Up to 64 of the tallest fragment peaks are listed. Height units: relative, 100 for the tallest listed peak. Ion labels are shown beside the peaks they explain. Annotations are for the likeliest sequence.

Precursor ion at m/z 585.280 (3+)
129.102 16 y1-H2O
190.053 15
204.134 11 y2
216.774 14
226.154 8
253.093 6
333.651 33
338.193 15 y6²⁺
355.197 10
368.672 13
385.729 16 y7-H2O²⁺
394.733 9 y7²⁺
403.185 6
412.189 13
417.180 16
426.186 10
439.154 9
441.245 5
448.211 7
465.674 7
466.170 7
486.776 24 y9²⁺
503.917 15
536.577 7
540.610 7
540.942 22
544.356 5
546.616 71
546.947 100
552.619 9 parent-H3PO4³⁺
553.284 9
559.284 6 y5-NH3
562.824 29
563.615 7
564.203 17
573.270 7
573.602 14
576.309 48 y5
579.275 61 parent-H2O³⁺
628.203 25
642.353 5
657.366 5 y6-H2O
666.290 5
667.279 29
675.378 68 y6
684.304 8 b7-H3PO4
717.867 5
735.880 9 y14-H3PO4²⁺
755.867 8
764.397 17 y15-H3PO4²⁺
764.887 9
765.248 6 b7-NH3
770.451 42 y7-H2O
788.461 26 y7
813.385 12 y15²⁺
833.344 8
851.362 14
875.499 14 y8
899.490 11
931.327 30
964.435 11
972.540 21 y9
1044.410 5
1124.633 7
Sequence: QGSGRES[Phospho]PSLVSREGK [medium, 75%]; QGS[Phospho]GRESPSLVSREGK [very low, 20%]
Protein match: Ataxin-2-like protein (Atxn2l, Q7TQH0); Organism: Mus musculus

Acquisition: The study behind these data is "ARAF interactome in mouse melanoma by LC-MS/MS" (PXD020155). The sample was prepared from Mus musculus. Sample details: strain: NRAS-mutated mouse melanoma cells; material: cultured melanoma cells; medium: HAM F-12 with 10% fetal bovine serum; extract: anti-ARAF immunoprecipitation, on-bead tryptic digest. Cleaved with trypsin. Data were collected with HCD fragmentation on Q Exactive HF-X.